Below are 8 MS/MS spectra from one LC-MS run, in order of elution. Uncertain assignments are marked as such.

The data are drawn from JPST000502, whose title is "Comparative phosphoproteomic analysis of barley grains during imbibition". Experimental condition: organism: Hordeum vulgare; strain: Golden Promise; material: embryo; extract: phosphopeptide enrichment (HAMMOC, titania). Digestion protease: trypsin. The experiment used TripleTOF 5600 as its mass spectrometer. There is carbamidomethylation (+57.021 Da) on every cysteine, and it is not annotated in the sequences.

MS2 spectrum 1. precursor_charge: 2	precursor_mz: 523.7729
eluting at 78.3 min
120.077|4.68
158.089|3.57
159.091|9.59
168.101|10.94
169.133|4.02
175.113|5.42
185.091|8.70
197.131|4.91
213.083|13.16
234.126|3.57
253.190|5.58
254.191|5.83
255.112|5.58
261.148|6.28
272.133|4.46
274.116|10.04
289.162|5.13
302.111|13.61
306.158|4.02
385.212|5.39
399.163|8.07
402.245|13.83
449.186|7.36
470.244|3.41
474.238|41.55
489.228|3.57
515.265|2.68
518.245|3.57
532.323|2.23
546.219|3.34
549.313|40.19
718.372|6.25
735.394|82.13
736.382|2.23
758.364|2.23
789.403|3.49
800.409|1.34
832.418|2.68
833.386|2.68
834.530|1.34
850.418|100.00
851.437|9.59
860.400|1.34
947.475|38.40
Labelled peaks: 289.162 y(2)+ +NR, 402.245 y(3)+ +L, 549.313 y(4)+ +F, 735.394 y(5)+ +W, 850.418 y(6)+ +D, 947.475 y(7)+ +P, 474.238 y(7)++, 197.131 b(2)+ +VP, 272.133 y(2)-NH3+, 718.372 y(5)-NH3+, 832.418 y(6)-H2O+, 833.386 y(6)-NH3+, 169.133 a(2)+, 515.265 precursor-NH3++, 274.116 internal DW-CO, 302.111 internal DW, 399.163 internal PDW, 159.091 imm W
Shortlist:
#1 VPDWFLNR	almost certain
Calculated mass: 1045.5345 Da; Cleavages seen: 6 of 7; Measured neutral mass: 1045.531 Da

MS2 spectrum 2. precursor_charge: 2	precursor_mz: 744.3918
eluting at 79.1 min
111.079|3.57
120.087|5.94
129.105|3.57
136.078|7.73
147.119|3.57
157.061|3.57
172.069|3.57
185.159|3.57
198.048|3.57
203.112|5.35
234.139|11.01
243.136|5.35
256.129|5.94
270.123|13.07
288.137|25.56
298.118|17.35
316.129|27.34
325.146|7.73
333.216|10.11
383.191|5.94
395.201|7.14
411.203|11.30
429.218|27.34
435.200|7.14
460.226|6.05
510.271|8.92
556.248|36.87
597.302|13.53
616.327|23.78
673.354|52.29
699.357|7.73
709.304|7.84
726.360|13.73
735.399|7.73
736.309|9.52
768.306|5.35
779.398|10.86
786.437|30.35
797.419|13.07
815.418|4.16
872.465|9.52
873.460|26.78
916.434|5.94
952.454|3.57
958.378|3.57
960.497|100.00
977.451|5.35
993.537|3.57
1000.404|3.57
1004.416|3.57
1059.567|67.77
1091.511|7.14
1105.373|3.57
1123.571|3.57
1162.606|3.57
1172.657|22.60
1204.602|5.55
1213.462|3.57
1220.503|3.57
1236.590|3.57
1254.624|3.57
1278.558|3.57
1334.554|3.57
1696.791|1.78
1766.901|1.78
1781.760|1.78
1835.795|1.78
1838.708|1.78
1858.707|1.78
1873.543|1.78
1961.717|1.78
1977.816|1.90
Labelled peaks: 333.216 y(3)+ +VSK, 616.327 y(6)+ +PDA, 673.354 y(7)+ +G, 786.437 y(8)+ +L, 873.460 y(9)+ +S, 960.497 y(10)+ +S, 1059.567 y(11)+ +V, 1172.657 y(12)+ +I, 316.129 b(2)+ +EW, 429.218 b(3)+ +I, 815.418 b(7)+, 872.465 b(8)+ +G, 1254.624 b(12)+, 298.118 b(2)-H2O+, 411.203 b(3)-H2O+, 510.271 b(4)-H2O+, 597.302 b(5)-H2O+, 797.419 b(7)-H2O+, 288.137 a(2)+, 735.399 precursor-H2O++, 383.191 internal LGPD
Shortlist:
#1 EWIVSSLGPDAVSK	almost certain
Calculated mass: 1486.7668 Da; Cleavages seen: 9 of 13; Measured neutral mass: 1486.769 Da

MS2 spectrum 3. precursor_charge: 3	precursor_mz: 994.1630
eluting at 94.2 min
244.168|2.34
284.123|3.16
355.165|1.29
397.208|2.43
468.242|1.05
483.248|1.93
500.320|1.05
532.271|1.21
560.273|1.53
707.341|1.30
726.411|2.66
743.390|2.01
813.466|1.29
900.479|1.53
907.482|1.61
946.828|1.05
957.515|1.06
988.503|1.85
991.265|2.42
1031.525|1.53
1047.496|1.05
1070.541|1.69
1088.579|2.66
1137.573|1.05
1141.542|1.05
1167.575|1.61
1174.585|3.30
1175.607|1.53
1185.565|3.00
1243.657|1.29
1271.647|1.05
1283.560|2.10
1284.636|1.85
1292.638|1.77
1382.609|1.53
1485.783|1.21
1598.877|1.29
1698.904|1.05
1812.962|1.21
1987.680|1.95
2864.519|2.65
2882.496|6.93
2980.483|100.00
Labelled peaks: 244.168 y(2)+ +PK, 500.320 y(4)+ +QK, 726.411 y(6)+ +PE, 900.479 y(8)+ +SS, 1283.560 y(11)+ +DTS[+79.9663], 1382.609 y(12)+ +V, 1031.525 y(18)++, 1137.573 y(20)++ +PD, 1292.638 y(22)++ +YF, 397.208 b(4)+, 560.273 b(5)+ +Y, 707.341 b(6)+ +F, 1174.585 b(10)+, 1271.647 b(11)+ +P, 1485.783 b(13)+ +IT, 743.390 b(13)++, 1598.877 b(14)+ +I, 1812.962 b(16)+ +VD, 957.515 b(17)++ +T, 1070.541 y(10)-H3PO4+, 1185.565 y(11)-H3PO4+, 1284.636 y(12)-H3PO4+, 1088.579 y(20)-H3PO4++, 1243.657 y(22)-H3PO4++, 1167.575 b(21)-H2O++, 988.503 precursor-NH3+++, 2980.483 precursor+, 284.123 internal PAD
Shortlist:
#1 LPADYFPDRVPITIVDTS[+79.9663]SSPEQKPK	more likely than not
#2 LPADYFPDRVPITIVDT[+79.9663]SSSPEQKPK	less likely
#3 LPADYFPDRVPITIVDTSSS[+79.9663]PEQKPK	less likely
Measured neutral mass: 2979.467 Da

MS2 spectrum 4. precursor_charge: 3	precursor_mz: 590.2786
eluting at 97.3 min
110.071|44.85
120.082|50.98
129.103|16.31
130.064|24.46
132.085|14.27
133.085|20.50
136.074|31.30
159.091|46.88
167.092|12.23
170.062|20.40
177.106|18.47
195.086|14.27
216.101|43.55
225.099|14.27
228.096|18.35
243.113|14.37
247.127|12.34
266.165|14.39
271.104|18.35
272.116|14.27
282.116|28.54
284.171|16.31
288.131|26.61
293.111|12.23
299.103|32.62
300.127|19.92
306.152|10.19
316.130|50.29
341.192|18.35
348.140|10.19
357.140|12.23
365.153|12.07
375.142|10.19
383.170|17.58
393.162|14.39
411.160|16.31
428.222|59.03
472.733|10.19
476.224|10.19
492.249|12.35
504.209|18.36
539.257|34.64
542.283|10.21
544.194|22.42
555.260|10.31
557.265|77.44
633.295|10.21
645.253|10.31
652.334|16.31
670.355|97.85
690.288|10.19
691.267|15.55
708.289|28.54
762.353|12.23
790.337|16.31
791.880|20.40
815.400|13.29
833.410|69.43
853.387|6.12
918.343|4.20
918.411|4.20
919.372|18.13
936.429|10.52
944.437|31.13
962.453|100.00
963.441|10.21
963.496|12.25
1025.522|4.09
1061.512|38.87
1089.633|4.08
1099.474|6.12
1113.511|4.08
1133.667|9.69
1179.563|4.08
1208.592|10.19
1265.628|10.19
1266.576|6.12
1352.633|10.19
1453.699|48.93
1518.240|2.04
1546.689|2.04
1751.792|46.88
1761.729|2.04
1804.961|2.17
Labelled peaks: 284.171 y(2)+ +HK, 341.192 y(3)+ +G, 428.222 y(4)+ +S, 557.265 y(5)+ +E, 670.355 y(6)+ +I, 833.410 y(7)+ +Y, 962.453 y(8)+ +E, 1061.512 y(9)+ +V, 1208.592 y(10)+ +F, 1265.628 y(11)+ +G, 1352.633 y(12)+ +S, 1453.699 y(13)+ +T, 791.880 y(14)++ +E, 316.130 b(2)+ +WE, 504.209 b(4)+ +TS, 708.289 b(6)+ +GF, 1099.474 b(9)+ +VEY, 129.103 y(1)-H2O+, 539.257 y(5)-H2O+, 652.334 y(6)-H2O+, 815.400 y(7)-H2O+, 944.437 y(8)-H2O+, 472.733 y(8)-H2O++, 690.288 b(6)-H2O+, 918.411 b(8)-H2O+, 288.131 a(2)+, 167.092 internal GH-CO, 195.086 internal GH, 282.116 internal SGH, 293.111 internal EY, 411.160 internal ESGH, 110.071 imm H, 120.082 imm F, 136.074 imm Y, 159.091 imm W
Shortlist:
#1 WETSGFVEYIESGHK	almost certain
Calculated mass: 1767.8104 Da; Cleavages seen: 13 of 14; Measured neutral mass: 1767.814 Da

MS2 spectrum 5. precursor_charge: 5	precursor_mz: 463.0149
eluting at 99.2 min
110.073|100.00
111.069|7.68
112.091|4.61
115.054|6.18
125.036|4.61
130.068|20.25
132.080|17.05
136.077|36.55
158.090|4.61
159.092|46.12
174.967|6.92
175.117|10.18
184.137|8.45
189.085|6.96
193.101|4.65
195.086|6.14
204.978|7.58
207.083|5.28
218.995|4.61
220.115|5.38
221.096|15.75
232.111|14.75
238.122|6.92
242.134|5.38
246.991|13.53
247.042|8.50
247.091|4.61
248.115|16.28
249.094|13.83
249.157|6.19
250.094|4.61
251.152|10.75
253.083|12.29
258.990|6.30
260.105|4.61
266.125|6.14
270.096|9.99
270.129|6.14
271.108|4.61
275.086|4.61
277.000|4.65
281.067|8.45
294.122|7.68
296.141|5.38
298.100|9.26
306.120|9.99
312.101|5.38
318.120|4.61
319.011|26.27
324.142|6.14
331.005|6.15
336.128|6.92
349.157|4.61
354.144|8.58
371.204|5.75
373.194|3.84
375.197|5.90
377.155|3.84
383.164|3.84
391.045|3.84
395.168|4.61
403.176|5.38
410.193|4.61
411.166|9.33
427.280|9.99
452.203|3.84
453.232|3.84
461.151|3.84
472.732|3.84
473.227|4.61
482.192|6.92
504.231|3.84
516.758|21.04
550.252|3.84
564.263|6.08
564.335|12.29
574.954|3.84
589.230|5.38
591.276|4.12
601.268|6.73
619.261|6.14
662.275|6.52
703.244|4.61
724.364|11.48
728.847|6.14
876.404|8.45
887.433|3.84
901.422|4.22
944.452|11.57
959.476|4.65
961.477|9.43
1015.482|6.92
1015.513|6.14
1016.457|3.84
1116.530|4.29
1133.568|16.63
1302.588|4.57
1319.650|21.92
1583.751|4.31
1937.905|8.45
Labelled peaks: 175.117 y(1)+ +R, 371.204 y(5)++, 961.477 y(7)+ +GY, 516.758 y(8)++ +A, 1133.568 y(9)+ +T, 1319.650 y(10)+ +W, 728.847 y(11)++ +H, 1937.905 y(16)+, 275.086 b(2)+ +NC, 158.090 y(1)-NH3+, 427.280 y(3)-NH3+, 564.335 y(4)-NH3+, 724.364 y(5)-NH3+, 887.433 y(6)-NH3+, 944.452 y(7)-NH3+, 472.732 y(7)-NH3++, 1015.482 y(8)-NH3+, 1116.530 y(9)-NH3+, 266.125 internal HGA, 354.144 internal SEH, 395.168 internal EHGA, 411.166 internal SEHG, 452.203 internal GAHW, 110.073 imm H, 136.077 imm Y, 159.092 imm W
Shortlist:
#1 NCVSEHGAHWTAGYCHLRR	almost certain
Calculated mass: 2310.0283 Da; Cleavages seen: 9 of 18; Measured neutral mass: 2310.038 Da

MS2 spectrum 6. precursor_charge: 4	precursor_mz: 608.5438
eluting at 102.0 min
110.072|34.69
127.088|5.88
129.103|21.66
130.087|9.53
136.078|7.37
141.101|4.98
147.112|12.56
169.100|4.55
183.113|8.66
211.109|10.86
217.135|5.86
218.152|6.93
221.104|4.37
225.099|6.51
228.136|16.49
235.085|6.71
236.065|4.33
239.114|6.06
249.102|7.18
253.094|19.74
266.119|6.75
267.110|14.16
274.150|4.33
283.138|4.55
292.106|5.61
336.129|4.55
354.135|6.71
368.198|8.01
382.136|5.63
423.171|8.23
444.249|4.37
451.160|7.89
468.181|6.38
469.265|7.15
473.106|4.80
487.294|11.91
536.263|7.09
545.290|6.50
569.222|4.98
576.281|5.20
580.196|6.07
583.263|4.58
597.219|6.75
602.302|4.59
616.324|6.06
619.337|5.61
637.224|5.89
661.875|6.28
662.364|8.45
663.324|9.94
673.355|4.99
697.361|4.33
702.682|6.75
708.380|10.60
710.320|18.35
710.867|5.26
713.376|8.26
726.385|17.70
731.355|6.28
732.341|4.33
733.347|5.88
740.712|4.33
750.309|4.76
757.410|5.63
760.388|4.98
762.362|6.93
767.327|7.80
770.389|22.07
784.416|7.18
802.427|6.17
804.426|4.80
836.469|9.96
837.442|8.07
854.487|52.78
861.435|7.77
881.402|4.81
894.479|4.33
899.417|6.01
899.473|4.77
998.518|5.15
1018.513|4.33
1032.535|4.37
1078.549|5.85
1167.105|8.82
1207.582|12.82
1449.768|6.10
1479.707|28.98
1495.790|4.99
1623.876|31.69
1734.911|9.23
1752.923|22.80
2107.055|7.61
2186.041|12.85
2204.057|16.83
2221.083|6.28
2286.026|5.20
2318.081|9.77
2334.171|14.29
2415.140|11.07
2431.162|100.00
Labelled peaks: 147.112 y(1)+ +K, 218.152 y(2)+ +A, 487.294 y(5)+ +PAT, 854.487 y(8)+ +PNR, 710.867 y(13)++, 861.435 y(16)++ +GPF, 663.324 y(18)+++ +HE, 2204.057 y(20)+ +TD, 2318.081 y(21)+ +N, 228.136 b(2)+ +LN, 710.320 b(6)+, 767.327 b(7)+ +G, 762.362 b(21)+++, 129.103 y(1)-H2O+, 130.087 y(1)-NH3+, 836.469 y(8)-H2O+, 837.442 y(8)-NH3+, 673.355 y(12)-H2O++, 661.875 y(13)-H3PO4++, 1623.876 y(16)-H3PO4+, 1752.923 y(17)-H3PO4+, 2186.041 y(20)-H2O+, 211.109 b(2)-NH3+, 750.309 b(7)-NH3+, 1479.707 b(14)-H3PO4+, 2431.162 precursor+, 382.136 internal DHE, 545.290 internal PFGSR, 110.072 imm H
Shortlist:
#1 LNTDHEGPFGSRVS[+79.9663]PNRPATAK	highly likely
#2 LNTDHEGPFGS[+79.9663]RVSPNRPATAK	less likely
Calculated mass: 2430.1441 Da; Cleavages seen: 10 of 21; Measured neutral mass: 2430.146 Da

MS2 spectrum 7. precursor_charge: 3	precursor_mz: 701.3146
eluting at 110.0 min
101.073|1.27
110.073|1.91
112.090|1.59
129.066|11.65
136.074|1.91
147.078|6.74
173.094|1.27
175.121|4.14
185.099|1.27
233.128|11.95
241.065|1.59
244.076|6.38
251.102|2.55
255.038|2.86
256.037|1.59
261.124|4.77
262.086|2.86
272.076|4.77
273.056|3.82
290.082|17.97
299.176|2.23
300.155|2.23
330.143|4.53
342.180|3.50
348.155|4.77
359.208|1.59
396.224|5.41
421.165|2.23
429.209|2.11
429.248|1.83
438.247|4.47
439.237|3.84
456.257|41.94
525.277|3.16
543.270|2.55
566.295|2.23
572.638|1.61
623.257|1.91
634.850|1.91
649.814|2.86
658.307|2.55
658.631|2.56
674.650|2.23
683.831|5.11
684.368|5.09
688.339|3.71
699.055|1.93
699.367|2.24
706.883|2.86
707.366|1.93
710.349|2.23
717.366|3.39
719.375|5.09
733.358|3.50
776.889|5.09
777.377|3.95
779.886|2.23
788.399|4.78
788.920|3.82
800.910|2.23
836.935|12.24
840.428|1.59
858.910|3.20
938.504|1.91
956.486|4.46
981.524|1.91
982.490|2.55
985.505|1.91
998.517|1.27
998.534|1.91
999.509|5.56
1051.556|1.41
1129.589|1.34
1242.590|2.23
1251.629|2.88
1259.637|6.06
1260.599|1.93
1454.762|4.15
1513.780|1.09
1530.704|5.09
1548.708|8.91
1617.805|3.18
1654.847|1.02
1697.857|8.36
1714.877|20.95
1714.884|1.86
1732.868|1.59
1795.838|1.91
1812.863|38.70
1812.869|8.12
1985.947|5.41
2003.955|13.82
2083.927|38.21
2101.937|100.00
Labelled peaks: 175.121 y(1)+ +R, 359.208 y(3)+ +PS, 456.257 y(4)+ +P, 623.257 y(5)+ +S[+79.9663], 683.831 y(12)++, 733.358 y(13)++ +V, 1812.863 y(16)+ +PYS, 658.307 y(17)+++ +C, 290.082 b(2)+ +EC, 342.180 y(3)-NH3+, 438.247 y(4)-H2O+, 439.237 y(4)-NH3+, 525.277 y(5)-H3PO4+, 688.339 y(6)-H3PO4+, 998.517 y(9)-H3PO4+, 684.368 y(13)-H3PO4++, 1454.762 y(14)-H3PO4+, 1617.805 y(15)-H3PO4+, 1714.877 y(16)-H3PO4+, 1795.838 y(16)-NH3+, 649.814 b(12)-H2O++, 1548.708 b(14)-H3PO4+, 262.086 a(2)+, 2101.937 precursor+, 348.155 internal PYS, 136.074 imm Y
Shortlist:
#1 ECPYSVGGRPGRYS[+79.9663]PPSR	almost certain
Calculated mass: 2100.9201 Da; Cleavages seen: 8 of 17; Measured neutral mass: 2100.922 Da

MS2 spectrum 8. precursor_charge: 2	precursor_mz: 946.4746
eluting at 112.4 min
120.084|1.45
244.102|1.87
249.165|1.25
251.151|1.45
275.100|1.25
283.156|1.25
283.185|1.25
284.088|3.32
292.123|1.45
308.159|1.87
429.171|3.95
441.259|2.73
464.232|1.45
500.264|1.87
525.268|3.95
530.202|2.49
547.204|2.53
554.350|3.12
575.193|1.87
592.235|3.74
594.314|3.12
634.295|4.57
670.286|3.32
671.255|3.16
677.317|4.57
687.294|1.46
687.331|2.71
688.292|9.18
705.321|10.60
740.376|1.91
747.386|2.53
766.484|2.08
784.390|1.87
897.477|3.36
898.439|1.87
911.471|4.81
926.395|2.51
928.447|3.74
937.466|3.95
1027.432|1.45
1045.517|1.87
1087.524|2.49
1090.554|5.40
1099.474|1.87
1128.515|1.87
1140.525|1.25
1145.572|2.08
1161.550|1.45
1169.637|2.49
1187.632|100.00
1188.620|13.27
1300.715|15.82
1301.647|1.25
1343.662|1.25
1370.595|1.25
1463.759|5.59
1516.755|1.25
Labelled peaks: 634.295 y(6)+, 747.386 y(7)+ +I, 1187.632 y(11)+, 594.314 y(11)++, 1300.715 y(12)+ +L, 1463.759 y(13)+ +Y, 429.171 b(4)+, 592.235 b(5)+ +Y, 705.321 b(6)+ +L, 1145.572 b(10)+, 1169.637 y(11)-H2O+, 284.088 b(3)-NH3+, 688.292 b(6)-NH3+, 1128.515 b(10)-NH3+, 937.466 precursor-H2O++
Shortlist:
#1 ANDQYLPPFVIVDESGK	highly likely
Calculated mass: 1890.9363 Da; Cleavages seen: 5 of 16; Measured neutral mass: 1890.935 Da